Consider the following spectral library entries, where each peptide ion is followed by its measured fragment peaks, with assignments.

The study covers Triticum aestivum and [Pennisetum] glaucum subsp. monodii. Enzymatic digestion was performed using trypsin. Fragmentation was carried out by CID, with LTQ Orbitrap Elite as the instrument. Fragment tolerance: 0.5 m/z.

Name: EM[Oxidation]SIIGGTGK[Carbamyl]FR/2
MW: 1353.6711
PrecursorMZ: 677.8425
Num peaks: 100
258.94 6
322.28 7 y2
328.09 7
346.03 14 b3-H2O
413.15 18
431.17 11
441.17 20
459.17 39 b4-H2O
460.28 4 b4-H2O+i
477.35 7 b4
493.22 6 y3
533.23 4
539.24 4
540.55 4
543.36 5
544.27 5
547.58 6
550.28 14 y4
551.23 5 y4+i
556.40 6
562.36 9 a5
571.39 6
572.39 24 b5-H2O
576.48 8
582.23 4
588.51 5
590.21 6 b5
591.12 7
599.26 5
603.08 6
604.75 7
606.03 4
607.37 4
610.73 4
613.20 9 y11^2
614.33 7
615.36 4
616.14 7
618.39 4
623.37 4
624.36 17
625.40 7
627.45 5
628.35 6
629.41 11 b6-H2O
632.53 4
633.31 5
634.28 10 y5-NH3
635.37 15
636.30 6
637.35 8
638.53 10
639.52 7
641.38 7
643.18 9
644.18 4
645.02 5
646.40 11
647.56 39 b6
649.25 8
651.19 20 y5
652.27 6 y5+i
684.18 8
687.70 5
688.72 5
689.56 7
691.33 5
692.50 4
697.66 4
700.44 7
702.31 5
704.45 4 b7
708.61 26 y6
710.01 5
715.68 6
721.84 4
722.50 5
730.37 6
732.32 5
734.47 6
737.31 4
738.75 5
739.54 4
740.51 4
743.44 4
747.39 15 y7-H2O
748.42 14
755.20 5
765.42 100 y7
766.35 26 y7+i
769.51 4
795.88 4
853.42 4
860.44 6 y8-H2O
861.41 9 y8-NH3
862.17 4
878.50 52 y8
879.46 16 y8+i
940.39 5
1078.56 8 y10
ID confidence: 90%

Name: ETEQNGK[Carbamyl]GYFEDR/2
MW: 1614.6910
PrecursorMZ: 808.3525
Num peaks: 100
290.03 10 y2
324.10 2
342.07 4 b3-H2O
384.30 3
393.11 3
402.31 2
411.24 2
419.14 18 y3
420.33 3 y3+i
452.19 3
470.40 4
480.38 6
487.32 3
488.35 3
522.27 4
531.26 2
548.31 5
549.24 3
565.32 3
566.34 47 y4
567.29 12 y4+i
582.10 2
584.40 6
585.28 2
588.36 3
589.33 3
590.32 3
598.81 8
602.33 2 b5
603.20 4
606.28 3
607.99 4
611.93 4
620.41 5
623.11 5
624.32 3
629.57 3
640.19 3
641.36 16 b6-H2O
642.46 5 b6-H2O+i
649.33 2
658.70 5
662.81 4
667.42 4
675.86 4
685.13 3
700.40 2
722.54 4
727.60 2
729.44 13 y5
730.44 5 y5+i
732.51 2
735.45 3
742.65 2
743.51 4
744.52 4
747.64 3
751.36 5
752.41 4
760.34 11
761.61 3
763.48 4
764.60 7
765.50 5
768.43 8 y6-H2O
769.45 40 y6-NH3
773.09 11
774.06 4
775.94 5
777.24 8
778.27 100
782.05 10
786.37 11 y6
813.49 2
835.41 3
852.44 4
870.55 4
915.53 2
940.95 4
957.38 10 y7
958.44 4 y7+i
971.61 5
972.49 4
988.67 2
997.47 11 y8-NH3
998.49 7 y8-NH3+i
1007.58 2
1014.52 21 y8
1015.48 12 y8+i
1016.62 3
1032.49 4 b9-H2O
1033.50 3
1034.50 2
1085.63 4
1111.53 6 y9-NH3
1112.48 4 y9-NH3+i
1128.48 11 y9
1129.47 7 y9+i
1197.46 2 b10
1256.75 3
ID confidence: 90%

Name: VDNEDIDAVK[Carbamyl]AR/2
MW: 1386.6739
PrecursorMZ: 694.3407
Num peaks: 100
240.10 8
246.02 14
286.01 27
310.02 17
339.25 17
357.10 20
358.97 18
360.09 10
367.05 57
374.11 27
385.12 30
400.06 8
409.14 22
417.09 61 y3
418.16 23 y3+i
441.43 10
449.32 29
458.09 17 b4
472.32 13
473.32 12
474.10 8
499.23 9
502.22 15
503.26 9
510.14 11
516.38 36 y4
517.32 9 y4+i
519.15 8
520.22 48
522.68 10
526.19 8
529.03 9
530.25 64 y9^2
531.28 8
538.28 9
544.16 11
547.30 15
548.26 81
550.99 9
556.12 15 b5-NH3
558.46 8
559.27 19
560.31 15
562.44 10
565.73 24
569.23 22
570.21 25
573.25 22 b5
577.26 21
578.66 8
587.27 100 y5
588.34 12 y5+i
596.38 9
598.26 9
603.14 11
605.28 25
608.84 11
613.24 8
615.44 15
618.47 10
623.39 10
624.07 9
629.41 11
633.33 10
640.84 26
642.27 9
645.14 27
650.30 11
651.52 28
657.43 10
658.21 31
659.37 52
660.37 17
661.48 17
662.56 13
663.66 16
664.26 21
667.43 16
668.75 10
702.37 73 y6
703.44 19 y6+i
713.34 8
724.53 17
756.56 9
773.28 8
797.24 8
801.28 13 b7
815.50 41 y7
816.44 19 y7+i
854.73 8
872.40 24 b8
873.49 10 b8+i
887.60 8
930.50 43 y8
931.65 20 y8+i
953.53 14
954.48 12
971.37 25 b9
972.50 17 b9+i
1059.56 8 y9
ID confidence: 90%